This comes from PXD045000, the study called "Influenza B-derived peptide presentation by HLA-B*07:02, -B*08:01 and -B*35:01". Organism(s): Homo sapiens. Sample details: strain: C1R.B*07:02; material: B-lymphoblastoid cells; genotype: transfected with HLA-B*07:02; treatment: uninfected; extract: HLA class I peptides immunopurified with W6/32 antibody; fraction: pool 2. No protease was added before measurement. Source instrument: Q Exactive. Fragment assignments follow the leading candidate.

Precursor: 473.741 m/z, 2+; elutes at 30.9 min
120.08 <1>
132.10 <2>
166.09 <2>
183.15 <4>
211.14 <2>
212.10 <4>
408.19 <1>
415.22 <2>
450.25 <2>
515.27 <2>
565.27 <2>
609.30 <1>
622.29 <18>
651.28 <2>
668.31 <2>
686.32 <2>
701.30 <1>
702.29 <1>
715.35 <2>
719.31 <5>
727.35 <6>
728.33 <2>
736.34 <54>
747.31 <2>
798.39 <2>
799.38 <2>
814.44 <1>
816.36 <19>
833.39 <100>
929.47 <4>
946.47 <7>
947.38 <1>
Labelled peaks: [(166.09, "y1"), (450.25, "y4"), (565.27, "y5"), (622.29, "y6"), (736.34, "y7"), (833.39, "y8"), (211.14, "b2"), (719.31, "y7-NH3"), (816.36, "y8-NH3"), (408.19, "y8-H2O^2+"), (183.15, "a2"), (946.47, "precursor"), (212.10, "internal-PN")]
Call: LPNGDRAGF
Reliability: 0.99
PTMs: none | Calculated monoisotopic mass: 945.4668 Da | Bonds covered: 6 of 8 | From protein: Protein strawberry notch homolog 1 (SBNO1, A3KN83) | Protein positions: 309-317 | Precursor neutral mass: 945.467 Da